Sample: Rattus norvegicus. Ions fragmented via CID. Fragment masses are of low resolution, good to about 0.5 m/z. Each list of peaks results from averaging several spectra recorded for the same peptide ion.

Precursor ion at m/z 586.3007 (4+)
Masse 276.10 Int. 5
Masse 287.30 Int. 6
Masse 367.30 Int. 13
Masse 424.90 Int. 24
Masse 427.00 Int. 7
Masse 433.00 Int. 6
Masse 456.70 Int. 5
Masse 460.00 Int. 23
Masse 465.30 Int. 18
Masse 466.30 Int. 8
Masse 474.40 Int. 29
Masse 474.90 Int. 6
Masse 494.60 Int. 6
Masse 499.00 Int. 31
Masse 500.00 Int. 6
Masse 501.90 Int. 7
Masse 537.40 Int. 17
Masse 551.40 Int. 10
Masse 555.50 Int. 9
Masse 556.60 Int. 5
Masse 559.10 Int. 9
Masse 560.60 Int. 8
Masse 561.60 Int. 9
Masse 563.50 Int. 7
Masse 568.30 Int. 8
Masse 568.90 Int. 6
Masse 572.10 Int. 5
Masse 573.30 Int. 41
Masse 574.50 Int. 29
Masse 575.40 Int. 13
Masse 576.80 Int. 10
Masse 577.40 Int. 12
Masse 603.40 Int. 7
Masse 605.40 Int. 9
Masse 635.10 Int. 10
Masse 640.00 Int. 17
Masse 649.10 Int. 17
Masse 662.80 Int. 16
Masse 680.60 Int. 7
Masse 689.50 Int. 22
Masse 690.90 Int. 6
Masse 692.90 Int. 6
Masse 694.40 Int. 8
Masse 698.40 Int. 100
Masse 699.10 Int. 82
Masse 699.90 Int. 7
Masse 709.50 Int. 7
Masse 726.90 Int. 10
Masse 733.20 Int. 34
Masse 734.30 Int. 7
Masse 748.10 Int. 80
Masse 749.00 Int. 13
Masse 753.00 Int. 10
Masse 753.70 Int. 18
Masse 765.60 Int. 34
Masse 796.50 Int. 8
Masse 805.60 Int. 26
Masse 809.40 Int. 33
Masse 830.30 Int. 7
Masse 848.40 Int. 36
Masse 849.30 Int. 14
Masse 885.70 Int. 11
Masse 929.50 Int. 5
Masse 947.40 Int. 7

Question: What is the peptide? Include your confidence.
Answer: GLKDNFAHVQVSVVDC(+57.02)PDLTK
Estimated probability: 99%

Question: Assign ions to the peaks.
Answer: y5 (573.30), y5^2 (287.30), y6 (733.20), y6^2 (367.30), y7 (848.40), y7^2 (424.90), y8 (947.40), y8^2 (474.40), b11^2 (605.40), b12^2 (649.10), b13^2 (698.40), b14^2 (748.10), b14^3 (499.00), b15^2 (805.60), b15^3 (537.40), b16^2 (885.70), y7-H2O (830.30), y8-H2O (929.50), b12-H2O^2 (640.00), b13-H2O^2 (689.50), y6 iso1 (734.30), y7 iso1 (849.30)

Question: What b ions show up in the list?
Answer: b11, b12, b13, b14, b15 and b16.

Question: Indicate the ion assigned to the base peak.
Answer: The ion b13^2 accounts for m/z 698.40: the first 13 residues (GLKDNFAHVQVSV), charge 2+.

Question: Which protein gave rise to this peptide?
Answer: Ester hydrolase C11orf54 homolog (Q5U2Q3), residues 23 to 43.

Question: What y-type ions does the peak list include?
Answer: y5, y6, y7 and y8.